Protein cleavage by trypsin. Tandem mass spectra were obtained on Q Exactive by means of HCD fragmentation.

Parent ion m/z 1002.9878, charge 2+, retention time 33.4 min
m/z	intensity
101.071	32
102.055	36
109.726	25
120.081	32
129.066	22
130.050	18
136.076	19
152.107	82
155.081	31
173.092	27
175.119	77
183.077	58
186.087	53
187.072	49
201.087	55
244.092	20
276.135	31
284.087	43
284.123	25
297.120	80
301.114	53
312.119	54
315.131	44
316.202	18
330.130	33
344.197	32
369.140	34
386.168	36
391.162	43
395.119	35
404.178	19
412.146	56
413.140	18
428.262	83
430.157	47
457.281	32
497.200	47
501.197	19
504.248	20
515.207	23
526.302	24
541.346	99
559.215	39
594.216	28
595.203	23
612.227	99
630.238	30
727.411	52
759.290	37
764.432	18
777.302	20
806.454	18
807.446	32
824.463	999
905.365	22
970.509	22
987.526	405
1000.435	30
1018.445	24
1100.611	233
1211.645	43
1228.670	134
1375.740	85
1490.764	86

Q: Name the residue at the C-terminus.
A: R (arginine).

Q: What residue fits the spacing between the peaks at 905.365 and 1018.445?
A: The residue mass of leucine or isoleucine (L/I) is 113.084, which matches the gap of 113.080.

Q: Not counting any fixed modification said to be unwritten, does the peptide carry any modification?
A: Yes. To be listed: crotonylation on K16.

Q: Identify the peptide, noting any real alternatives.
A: EAEGQDFQLYPGELGK(cr)R [99%]

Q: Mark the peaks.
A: 101.071 [Q immonium] | 102.055 [a1] | 120.081 [F immonium] | 136.076 [Y immonium] | 155.081 [int. PG] | 173.092 [a2] | 175.119 [y1] | 183.077 [b2-H2O] | 186.087 [int. GQ] | 187.072 [int. EG] | 201.087 [b2] | 244.092 [int. QD] | 276.135 [int. FQ] | 284.123 [int. PGE] | 297.120 [int. EGQ-H2O] | 301.114 [int. GQD] | 312.119 [b3-H2O] | 315.131 [int. EGQ] | 330.130 [b3] | 369.140 [b4-H2O] | 386.168 [int. AEGQ] | 391.162 [int. QDF] | 428.262 [y3] | 430.157 [int. EGQD] | 497.200 [b5-H2O] | 504.248 [int. DFQL] | 515.207 [b5] | 541.346 [y4] | 612.227 [b6-H2O] | 630.238 [b6] | 727.411 [y6] | 759.290 [b7-H2O] | 777.302 [b7] | 806.454 [y7-H2O] | 824.463 [y7] | 905.365 [b8] | 970.509 [y8-NH3] | 987.526 [y8] | 1000.435 [b9-H2O] | 1018.445 [b9] | 1100.611 [y9] | 1211.645 [y10-NH3] | 1228.670 [y10] | 1375.740 [y11] | 1490.764 [y12]

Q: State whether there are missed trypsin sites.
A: No missed sites.